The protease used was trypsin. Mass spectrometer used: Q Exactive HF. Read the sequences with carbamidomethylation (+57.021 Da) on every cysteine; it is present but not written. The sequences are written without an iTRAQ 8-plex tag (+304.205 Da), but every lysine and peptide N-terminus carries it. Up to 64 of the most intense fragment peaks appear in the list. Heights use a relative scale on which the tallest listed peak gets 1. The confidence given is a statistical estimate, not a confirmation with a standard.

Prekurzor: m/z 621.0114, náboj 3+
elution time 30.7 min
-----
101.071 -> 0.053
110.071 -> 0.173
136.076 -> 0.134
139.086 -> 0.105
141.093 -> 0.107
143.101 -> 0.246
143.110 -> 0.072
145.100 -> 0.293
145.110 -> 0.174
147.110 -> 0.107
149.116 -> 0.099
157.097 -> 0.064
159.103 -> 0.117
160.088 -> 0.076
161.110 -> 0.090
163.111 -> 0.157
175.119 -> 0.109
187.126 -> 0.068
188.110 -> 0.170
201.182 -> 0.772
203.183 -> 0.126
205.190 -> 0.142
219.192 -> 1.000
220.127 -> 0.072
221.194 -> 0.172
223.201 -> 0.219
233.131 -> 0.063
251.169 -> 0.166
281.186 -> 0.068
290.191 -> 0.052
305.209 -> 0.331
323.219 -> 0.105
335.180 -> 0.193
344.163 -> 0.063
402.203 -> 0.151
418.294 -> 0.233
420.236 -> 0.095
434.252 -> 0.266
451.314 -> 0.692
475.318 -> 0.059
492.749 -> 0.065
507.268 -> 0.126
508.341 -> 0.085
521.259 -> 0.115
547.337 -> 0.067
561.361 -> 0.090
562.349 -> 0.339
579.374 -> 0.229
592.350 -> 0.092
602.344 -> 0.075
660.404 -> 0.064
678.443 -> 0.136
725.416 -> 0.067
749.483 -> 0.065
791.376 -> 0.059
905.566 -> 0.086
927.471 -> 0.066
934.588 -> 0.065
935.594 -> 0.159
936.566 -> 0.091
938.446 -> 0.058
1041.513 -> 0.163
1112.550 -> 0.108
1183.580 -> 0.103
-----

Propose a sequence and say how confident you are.
LGSYSDGGAAVQK
Confidence: firm, 99%

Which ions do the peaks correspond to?
451.314 (y(1)); 562.349 (b(3)); 305.209 (intact tag); 418.294 (b(1)); 579.374 (y(2)); 1041.513 (b(8)); 678.443 (y(3)); 136.076 (Y immonium); 1112.550 (b(9)); 1183.580 (b(10)); 561.361 (y(2)-H2O); 725.416 (b(4)); 927.471 (b(6)); 749.483 (y(4)); 475.318 (b(2)); 101.071 (Q immonium); 290.191 (y(2)^2)

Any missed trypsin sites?
None.